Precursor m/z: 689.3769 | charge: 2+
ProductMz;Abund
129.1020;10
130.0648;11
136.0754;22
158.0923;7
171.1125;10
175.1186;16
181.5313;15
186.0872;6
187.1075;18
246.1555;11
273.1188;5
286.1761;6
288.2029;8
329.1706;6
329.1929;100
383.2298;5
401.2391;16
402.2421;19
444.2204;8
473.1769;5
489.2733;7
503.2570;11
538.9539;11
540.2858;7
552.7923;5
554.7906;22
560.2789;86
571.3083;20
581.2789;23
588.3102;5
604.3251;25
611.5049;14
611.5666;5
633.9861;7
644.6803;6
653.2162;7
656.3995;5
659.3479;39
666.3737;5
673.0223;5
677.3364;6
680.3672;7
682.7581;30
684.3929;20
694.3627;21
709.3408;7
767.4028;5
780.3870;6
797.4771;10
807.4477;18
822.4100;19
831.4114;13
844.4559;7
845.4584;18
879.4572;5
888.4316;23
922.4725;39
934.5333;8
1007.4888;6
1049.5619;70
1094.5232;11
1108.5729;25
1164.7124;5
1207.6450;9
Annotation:
175.1186  y1 +R
329.1929  y3 +PG
444.2204  y4 +D
581.2789  y5 +H
694.3627  y6 +I
807.4477  y7 +I
922.4725  y8 +D
1108.5729  y9 +K(cm)
554.7906  y9²⁺
1207.6450  y10 +V
604.3251  y10²⁺
171.1125  b2 +GI
571.3083  b5 +VK(cm)D
684.3929  b6 +I
797.4771  b7 +I
934.5333  b8 +H
1049.5619  b9 +D
158.0923  y1-NH3
677.3364  y6-NH3
656.3995  a6
680.3672  parent-H2O²⁺
286.1761  internal-VK(cm)
Sequences that fit:
#1 GIVK(cm)DIIHDPGR (0.75)
#2 something unlisted (0.25)
Neutral mass: 1376.739 Da

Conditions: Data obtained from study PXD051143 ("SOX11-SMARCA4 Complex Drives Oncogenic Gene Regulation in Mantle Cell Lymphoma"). The biological source of the sample is Homo sapiens. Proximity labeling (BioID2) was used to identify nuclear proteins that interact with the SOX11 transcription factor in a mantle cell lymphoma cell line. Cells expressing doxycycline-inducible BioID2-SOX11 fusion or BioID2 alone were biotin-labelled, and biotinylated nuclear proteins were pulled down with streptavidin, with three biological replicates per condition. Sample conditions: strain: JVM2; material: nuclear protein extract; genotype: BioID2-SOX11 fusion; treatment: doxycycline 0.1 ug/mL and biotin 50 uM; time: 24 h; extract: streptavidin pull-down of biotinylated proteins. The digesting enzyme was trypsin. Fragment spectra were generated by HCD and measured on Orbitrap Fusion Lumos.